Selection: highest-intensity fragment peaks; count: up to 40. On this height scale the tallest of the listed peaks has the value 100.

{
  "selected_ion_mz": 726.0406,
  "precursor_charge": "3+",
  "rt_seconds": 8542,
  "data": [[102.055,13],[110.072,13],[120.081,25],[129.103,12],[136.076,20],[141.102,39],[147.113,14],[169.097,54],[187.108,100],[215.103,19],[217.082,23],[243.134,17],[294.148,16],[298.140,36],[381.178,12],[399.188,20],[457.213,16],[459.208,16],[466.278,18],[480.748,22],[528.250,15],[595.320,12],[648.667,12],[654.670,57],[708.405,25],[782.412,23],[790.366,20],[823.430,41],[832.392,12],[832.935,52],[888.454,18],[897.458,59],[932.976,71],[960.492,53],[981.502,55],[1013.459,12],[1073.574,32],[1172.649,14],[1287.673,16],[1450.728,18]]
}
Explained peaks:
imm E 102.055
imm H 110.072
y1-H2O 129.103
imm Y 136.076
internal PA-CO 141.102
y1 147.113
internal PA 169.097
a2 187.108
b2 215.103
internal IE 243.134
b3-H2O 294.148
internal PAE 298.140
internal PAET 399.188
y3 466.278
y7++ 480.748
y4 595.320
y16+++ 654.670
y5 708.405
y12++ 782.412
y6 823.430
y13++ 832.935
y14-H2O++ 888.454
y14++ 897.458
y15++ 932.976
y7 960.492
y16++ 981.502
y8 1073.574
y9 1172.649
y10 1287.673
y11 1450.728
Best candidate: DVPAETLYDVLHDIEYRK
Assignment confidence: 99%
Calculated monoisotopic mass: 2175.0848 Da; Organism: Homo sapiens; Measured neutral mass: 2175.100 Da; Order not fixed by the main ion series: D1-V2, Y16-R17

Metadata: The sample comes from Homo sapiens. Sample details: material: stimulated saliva; extract: LysC and trypsin digest; method: nano-LC C18 reversed phase, Q Exactive HF, top12 DDA HCD. Peptides were fragmented with HCD.